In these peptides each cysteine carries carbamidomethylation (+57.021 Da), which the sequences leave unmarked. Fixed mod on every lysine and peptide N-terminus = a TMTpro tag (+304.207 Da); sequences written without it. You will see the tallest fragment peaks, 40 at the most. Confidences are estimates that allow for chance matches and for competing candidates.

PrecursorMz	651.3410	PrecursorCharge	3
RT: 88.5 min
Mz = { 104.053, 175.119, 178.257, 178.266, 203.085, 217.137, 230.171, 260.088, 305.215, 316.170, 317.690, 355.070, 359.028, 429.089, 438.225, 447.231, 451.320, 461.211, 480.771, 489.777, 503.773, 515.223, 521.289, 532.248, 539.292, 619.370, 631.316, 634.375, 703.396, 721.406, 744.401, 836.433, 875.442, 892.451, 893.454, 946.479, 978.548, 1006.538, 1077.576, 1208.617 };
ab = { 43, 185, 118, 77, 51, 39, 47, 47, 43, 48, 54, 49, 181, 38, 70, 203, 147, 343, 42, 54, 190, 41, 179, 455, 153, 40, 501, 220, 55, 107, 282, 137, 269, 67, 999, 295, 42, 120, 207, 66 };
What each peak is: immonium M (104.053), y1 (175.119), internal AM (203.085), internal SDG (260.088), intact tag (305.215), internal IAM (316.170), y8^2 (438.225), y4 (461.211), y5-NH3 (515.223), b2 (521.289), y5 (532.248), y6 (631.316), b3 (634.375), b4-H2O (703.396), b4 (721.406), y7 (744.401), b5 (836.433), y8 (875.442), b6 (893.454), y9 (946.479), a7 (978.548), b7 (1006.538), b8 (1077.576), b9 (1208.617)
Shortlist: {"SELSDGIAMLVAGNDR": "firm"}
Matched intensity: 76%; Bond coverage: 12 of 15; Protein match: Tripartite motif-containing protein 54 (Trim54, Q9ERP3); Taxon: Mus musculus; Measured neutral mass: 1951.001 Da; Order not fixed by the main ion series: S1-E2, G13-D15

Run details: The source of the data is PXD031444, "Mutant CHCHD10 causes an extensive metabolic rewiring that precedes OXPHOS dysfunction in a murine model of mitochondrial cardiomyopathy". The sample was sourced from Mus musculus. Recorded for this sample: material: heart. Proteins were cut into peptides with trypsin. Instrument: Orbitrap Fusion Lumos, HCD.